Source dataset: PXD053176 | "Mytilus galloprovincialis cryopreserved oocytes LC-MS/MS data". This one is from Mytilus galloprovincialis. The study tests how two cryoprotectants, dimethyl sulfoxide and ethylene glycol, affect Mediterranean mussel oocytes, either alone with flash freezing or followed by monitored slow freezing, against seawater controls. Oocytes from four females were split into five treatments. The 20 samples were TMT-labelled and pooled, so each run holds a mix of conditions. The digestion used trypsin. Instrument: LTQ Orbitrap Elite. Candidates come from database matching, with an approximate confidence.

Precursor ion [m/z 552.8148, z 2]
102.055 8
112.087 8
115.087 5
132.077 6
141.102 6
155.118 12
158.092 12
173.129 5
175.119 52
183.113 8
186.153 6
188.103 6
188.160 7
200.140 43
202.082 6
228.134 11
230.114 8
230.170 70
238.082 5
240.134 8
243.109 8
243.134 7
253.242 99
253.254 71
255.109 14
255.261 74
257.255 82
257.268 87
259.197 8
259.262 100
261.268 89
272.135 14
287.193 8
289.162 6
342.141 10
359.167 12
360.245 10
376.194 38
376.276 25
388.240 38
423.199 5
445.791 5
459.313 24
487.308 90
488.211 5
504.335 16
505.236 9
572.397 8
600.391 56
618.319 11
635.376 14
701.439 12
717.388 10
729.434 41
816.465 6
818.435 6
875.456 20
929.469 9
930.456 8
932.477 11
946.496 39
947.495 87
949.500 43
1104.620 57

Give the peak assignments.
102.055 -> imm E, 112.087 -> imm R-NH3, 158.092 -> y(1)-NH3, 175.119 -> y(1), 230.170 -> intact tag, 259.197 -> a(1), 272.135 -> y(2)-NH3, 287.193 -> b(1), 289.162 -> y(2), 359.167 -> y(3)-NH3, 360.245 -> a(2), 376.194 -> y(3), 388.240 -> b(2), 459.313 -> a(3), 487.308 -> b(3), 488.211 -> y(4)-NH3, 505.236 -> y(4), 572.397 -> a(4), 600.391 -> b(4), 618.319 -> y(5), 701.439 -> a(5), 717.388 -> y(6), 729.434 -> b(5), 816.465 -> b(6), 818.435 -> y(7), 1104.620 -> precursor

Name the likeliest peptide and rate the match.
[+229.1629]-GTVLESNR [confident, 99%]

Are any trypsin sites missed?
Missed sites: 0.

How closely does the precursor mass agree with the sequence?
That is an error of +1.1 ppm, since the calculated m/z is 552.8142.